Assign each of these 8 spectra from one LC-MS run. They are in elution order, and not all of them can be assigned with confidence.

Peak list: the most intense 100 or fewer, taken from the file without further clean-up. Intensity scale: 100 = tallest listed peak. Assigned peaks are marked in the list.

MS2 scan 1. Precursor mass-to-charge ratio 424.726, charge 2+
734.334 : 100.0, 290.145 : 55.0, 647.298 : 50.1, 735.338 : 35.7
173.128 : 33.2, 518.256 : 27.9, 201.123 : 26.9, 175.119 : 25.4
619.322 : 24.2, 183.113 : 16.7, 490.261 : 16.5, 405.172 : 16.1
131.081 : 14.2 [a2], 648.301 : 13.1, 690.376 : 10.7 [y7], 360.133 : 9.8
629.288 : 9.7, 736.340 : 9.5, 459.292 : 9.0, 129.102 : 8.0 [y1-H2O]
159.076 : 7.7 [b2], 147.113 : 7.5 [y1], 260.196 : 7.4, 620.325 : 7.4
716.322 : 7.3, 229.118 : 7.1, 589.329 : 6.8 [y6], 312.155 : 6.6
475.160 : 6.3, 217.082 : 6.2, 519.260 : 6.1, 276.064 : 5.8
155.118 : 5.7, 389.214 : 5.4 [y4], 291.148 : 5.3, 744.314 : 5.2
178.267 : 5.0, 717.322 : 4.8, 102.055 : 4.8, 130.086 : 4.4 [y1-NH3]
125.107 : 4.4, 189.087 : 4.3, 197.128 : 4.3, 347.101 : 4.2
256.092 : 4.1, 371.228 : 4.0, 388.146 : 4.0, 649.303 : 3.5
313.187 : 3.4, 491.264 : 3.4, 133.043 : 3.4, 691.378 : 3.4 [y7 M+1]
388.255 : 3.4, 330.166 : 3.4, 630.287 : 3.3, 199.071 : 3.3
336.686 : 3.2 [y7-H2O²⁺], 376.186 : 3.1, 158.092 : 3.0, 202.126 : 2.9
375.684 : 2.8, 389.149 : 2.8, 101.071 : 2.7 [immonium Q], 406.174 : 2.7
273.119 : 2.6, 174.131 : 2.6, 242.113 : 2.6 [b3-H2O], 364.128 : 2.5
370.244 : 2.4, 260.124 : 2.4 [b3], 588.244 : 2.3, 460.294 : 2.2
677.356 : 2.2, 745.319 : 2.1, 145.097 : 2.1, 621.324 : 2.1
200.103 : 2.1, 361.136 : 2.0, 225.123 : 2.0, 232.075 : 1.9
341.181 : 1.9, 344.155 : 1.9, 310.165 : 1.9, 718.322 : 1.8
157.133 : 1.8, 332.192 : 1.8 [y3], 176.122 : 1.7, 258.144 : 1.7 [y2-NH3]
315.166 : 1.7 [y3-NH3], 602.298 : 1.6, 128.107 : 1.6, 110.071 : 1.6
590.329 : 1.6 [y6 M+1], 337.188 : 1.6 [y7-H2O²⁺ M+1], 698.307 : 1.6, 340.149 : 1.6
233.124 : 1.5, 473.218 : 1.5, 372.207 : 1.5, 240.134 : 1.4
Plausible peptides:
1) GTTLSGGQK (90%)
Residues the ladder does not order: G1-T2, L4-S5, G7-Q8
Likely also present: LDC[+57.0215]AQLK [z=2] - b2 229.118, y2 260.196, y3 388.255, b3 389.149, y4 459.292, b5 588.244, y5 619.322

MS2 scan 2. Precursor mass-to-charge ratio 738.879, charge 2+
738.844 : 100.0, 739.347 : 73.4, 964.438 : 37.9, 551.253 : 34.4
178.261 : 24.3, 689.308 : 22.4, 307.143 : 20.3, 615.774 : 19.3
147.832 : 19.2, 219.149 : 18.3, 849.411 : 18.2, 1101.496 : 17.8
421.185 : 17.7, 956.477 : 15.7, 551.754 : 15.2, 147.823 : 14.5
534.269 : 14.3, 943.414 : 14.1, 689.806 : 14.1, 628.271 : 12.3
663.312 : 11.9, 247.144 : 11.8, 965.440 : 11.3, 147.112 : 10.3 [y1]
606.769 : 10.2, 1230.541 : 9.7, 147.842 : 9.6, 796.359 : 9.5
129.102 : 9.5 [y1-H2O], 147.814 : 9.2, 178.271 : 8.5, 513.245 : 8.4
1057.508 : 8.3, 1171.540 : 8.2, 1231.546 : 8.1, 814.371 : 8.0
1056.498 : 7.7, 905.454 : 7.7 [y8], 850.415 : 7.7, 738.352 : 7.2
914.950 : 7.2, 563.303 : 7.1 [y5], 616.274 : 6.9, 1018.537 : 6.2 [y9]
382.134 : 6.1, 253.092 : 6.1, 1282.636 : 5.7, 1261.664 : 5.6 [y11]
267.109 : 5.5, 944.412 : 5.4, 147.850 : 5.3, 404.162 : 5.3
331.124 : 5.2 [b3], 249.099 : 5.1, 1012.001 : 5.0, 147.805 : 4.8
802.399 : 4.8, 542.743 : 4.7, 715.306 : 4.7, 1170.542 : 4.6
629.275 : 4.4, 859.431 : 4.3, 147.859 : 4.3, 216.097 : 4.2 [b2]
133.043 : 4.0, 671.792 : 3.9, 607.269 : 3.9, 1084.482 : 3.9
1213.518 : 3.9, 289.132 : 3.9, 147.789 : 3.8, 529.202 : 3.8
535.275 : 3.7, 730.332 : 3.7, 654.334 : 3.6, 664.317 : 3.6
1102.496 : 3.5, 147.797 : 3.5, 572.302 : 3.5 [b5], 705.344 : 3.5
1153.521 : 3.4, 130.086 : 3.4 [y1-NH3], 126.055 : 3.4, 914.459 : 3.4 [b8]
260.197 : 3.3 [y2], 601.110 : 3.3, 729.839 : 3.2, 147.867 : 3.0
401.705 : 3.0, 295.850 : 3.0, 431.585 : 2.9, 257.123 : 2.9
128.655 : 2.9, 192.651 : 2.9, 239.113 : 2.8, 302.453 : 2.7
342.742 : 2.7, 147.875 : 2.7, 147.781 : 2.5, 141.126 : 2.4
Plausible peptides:
1) SQDKLDQVSSEIK (90%)
From protein: Very-long-chain 3-oxoacyl-CoA reductase (HSD17B12, A0A096N4Y8)
Residues the ladder does not order: S1-Q2, D6-V8, S9-E11
Likely also present: VFEHDSVELNC[+57.0215]K [z=2] - b2 247.144, y2 307.143, y3 421.185, b4 513.245, y4 534.269, b5 628.271, y5 663.312, b6 715.306, b7 814.371, y7 849.411, b8 943.414, y8 964.438, b9 1056.498, y9 1101.496, b10 1170.542, y10 1230.541

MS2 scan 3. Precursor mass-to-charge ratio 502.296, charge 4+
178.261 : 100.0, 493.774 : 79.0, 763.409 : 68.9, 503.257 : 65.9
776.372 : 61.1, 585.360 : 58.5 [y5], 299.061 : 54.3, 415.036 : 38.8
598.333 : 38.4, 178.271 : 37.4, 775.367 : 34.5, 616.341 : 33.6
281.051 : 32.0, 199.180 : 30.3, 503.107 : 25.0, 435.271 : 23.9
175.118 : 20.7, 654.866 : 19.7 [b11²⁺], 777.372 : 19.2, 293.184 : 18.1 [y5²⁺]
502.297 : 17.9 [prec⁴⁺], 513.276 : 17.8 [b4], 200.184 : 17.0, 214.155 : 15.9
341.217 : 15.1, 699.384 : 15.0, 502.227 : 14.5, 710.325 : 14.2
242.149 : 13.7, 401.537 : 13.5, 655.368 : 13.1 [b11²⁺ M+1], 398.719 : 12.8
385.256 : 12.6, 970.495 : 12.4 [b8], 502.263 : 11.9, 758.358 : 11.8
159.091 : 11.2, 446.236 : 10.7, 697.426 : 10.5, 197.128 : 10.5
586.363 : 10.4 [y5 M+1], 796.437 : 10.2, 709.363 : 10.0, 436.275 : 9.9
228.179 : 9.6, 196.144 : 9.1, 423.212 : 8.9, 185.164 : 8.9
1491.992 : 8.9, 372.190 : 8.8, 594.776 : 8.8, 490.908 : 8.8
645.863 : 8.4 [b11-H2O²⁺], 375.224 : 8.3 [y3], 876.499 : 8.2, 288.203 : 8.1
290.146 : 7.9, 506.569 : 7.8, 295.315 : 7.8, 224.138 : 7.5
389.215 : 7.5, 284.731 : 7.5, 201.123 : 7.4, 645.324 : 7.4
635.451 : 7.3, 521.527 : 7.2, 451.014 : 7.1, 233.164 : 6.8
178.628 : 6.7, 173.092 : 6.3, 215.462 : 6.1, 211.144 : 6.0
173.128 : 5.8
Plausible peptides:
1) LRNELQTDKPIIPLVEK (90%)
From protein: Sugar phosphate phosphatase (ARMT1, A0A2I3N2A5)
Residues the ladder does not order: L1-E4, L5-D8, K9-I11, P13-L14, V15-K17
Likely also present: QLFLGGVDR [z=2] - y1 175.118, b2 242.149, y2 290.146, b3 389.215, y4 446.236, y5 503.257, b6 616.341, y7 763.409

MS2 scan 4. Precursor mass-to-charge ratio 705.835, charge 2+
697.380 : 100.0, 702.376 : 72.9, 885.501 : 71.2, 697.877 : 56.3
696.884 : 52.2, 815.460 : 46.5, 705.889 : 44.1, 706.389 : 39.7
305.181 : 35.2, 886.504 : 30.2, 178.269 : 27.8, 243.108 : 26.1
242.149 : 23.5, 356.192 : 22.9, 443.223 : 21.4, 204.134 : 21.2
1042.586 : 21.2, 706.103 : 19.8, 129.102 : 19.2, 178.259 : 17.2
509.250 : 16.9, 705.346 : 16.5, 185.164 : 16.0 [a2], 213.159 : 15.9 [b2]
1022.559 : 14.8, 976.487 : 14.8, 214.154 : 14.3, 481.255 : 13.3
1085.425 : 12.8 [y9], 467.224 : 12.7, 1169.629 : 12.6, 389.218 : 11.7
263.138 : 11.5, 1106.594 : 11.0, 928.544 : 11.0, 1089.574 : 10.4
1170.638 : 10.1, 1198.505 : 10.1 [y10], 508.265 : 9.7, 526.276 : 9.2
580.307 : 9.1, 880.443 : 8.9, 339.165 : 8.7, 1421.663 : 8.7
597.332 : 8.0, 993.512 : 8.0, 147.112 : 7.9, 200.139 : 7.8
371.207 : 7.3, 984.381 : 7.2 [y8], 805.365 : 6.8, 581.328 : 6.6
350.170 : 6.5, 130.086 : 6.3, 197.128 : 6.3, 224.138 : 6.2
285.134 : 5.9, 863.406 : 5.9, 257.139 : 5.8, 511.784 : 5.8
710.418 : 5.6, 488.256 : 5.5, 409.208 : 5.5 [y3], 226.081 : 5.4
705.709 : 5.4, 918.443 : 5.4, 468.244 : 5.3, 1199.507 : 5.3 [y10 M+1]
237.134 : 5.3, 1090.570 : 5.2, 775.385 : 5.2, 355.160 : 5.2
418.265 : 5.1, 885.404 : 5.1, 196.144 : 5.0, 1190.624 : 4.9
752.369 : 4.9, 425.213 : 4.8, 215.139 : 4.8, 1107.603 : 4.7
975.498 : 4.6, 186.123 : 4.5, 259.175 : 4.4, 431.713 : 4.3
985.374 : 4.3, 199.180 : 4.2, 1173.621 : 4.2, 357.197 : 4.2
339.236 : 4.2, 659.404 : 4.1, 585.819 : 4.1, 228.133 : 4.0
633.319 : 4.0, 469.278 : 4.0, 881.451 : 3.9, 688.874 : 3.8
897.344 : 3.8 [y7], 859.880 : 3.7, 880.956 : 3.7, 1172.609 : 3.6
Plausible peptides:
1) VLLTSDDEEKDF (90%)
From protein: SRA stem-loop-interacting RNA-binding protein, mitochondrial (SLIRP, A0A096NSA2)
Residues the ladder does not order: V1-L2, D6-E9, K10-F12
Likely also present: QLFHPEQLITGK [z=2] - y1 147.112, y2 204.134, b2 242.149, y3 305.181, b3 389.218, y4 418.265, b4 526.276, y6 659.404, b6 752.369, y8 885.501, b8 993.512, y9 1022.559, b9 1106.594, y10 1169.629

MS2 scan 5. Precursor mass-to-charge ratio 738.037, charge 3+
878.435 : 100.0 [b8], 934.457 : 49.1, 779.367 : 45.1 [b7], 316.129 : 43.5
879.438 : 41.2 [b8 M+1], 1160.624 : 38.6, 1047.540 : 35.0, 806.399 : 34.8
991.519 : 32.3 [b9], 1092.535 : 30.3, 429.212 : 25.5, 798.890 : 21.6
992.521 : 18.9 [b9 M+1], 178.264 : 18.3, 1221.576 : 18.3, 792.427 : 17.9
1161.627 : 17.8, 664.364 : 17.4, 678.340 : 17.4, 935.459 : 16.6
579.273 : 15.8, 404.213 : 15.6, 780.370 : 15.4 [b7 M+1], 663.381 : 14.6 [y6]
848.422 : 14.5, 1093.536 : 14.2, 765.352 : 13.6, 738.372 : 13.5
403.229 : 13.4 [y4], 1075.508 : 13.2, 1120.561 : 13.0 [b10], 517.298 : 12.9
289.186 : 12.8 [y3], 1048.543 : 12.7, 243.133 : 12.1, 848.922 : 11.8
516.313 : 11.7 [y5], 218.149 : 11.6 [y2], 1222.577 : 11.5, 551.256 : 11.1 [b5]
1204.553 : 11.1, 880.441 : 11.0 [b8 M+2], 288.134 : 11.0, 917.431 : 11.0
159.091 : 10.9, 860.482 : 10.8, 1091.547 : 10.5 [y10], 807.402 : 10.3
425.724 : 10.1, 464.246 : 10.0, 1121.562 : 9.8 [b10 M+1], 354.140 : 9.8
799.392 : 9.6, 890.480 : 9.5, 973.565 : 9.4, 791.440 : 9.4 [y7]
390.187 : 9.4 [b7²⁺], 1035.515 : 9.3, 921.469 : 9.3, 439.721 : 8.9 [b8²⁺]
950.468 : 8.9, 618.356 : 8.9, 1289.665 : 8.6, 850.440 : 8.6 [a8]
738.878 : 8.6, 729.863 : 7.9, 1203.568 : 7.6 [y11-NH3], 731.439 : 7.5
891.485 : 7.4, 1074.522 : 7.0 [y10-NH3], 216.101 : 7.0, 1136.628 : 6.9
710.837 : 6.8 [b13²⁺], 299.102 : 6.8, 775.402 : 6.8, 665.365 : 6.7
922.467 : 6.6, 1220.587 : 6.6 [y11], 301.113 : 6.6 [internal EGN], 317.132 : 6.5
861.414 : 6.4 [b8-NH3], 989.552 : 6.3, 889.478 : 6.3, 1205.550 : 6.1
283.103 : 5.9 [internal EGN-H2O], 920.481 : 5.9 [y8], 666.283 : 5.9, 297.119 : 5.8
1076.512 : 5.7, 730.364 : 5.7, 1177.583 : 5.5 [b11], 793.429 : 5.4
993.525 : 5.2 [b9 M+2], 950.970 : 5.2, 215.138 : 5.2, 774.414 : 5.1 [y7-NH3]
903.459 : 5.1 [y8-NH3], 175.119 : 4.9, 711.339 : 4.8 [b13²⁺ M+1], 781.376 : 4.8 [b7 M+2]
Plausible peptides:
1) LGEHNIDVLEGNEQFINAAK at M+1 (90%)
Residues the ladder does not order: L1-N5, I6-D7, A19-K20
Likely also present: WELLQQVDTSTR [z=2] - y1 175.119, b2 316.129, b3 429.212, y4 464.246, y5 579.273, y6 678.340, y7 806.399, y8 934.457, y9 1047.540, y10 1160.624, y11 1289.665

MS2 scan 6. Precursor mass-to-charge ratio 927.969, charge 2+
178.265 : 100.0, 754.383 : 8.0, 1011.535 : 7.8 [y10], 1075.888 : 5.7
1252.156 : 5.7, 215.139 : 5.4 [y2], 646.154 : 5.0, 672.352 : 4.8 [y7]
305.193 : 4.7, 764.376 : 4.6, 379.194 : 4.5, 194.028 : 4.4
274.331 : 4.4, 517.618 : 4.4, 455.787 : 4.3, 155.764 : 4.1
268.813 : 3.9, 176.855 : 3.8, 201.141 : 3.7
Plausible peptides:
1) TTADSAPSLPLEGITEGPV (60%)
2) something unlisted (40%)

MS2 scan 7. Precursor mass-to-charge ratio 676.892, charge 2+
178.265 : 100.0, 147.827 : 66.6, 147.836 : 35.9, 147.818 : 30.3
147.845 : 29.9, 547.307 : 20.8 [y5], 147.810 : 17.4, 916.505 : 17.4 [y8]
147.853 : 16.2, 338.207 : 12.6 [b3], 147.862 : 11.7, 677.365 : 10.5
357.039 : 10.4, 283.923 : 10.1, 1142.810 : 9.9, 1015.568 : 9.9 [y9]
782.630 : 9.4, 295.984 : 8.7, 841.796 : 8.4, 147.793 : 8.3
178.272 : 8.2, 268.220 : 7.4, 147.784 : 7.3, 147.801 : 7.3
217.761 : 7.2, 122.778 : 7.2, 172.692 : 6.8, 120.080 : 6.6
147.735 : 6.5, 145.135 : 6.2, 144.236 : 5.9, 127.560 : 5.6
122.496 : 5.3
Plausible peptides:
1) [-17.0265]-QLLVQQLGLTEK (90%)
From protein: Rho guanine nucleotide exchange factor 12 (ARHGEF12, A0A2I3MRR9)
Residues the ladder does not order: Q1-L3, Q5-L7, G8-K12

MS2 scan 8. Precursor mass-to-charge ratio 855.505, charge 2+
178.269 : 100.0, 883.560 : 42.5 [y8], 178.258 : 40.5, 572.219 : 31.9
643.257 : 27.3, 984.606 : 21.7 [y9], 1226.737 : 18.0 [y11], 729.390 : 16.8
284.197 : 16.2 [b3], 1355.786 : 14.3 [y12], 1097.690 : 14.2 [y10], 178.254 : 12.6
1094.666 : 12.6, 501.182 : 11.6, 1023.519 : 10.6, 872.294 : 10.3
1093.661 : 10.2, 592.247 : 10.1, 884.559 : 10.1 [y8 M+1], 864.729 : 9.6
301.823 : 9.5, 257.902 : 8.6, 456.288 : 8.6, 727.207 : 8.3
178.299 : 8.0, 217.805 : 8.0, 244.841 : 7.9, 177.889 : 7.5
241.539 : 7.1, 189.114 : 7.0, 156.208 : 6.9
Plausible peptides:
1) GLLAEELTPLILATQK (90%)
From protein: Electron transfer flavoprotein subunit alpha, mitochondrial (ETFA, A0A096NMT9)
Residues the ladder does not order: G1-L3, P9-K16

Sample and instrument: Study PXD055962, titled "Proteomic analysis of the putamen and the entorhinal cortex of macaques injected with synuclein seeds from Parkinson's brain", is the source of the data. Sample conditions: organism: Papio (baboon). Peptides were produced with trypsin as the protease. Acquired on Orbitrap Fusion Lumos with HCD.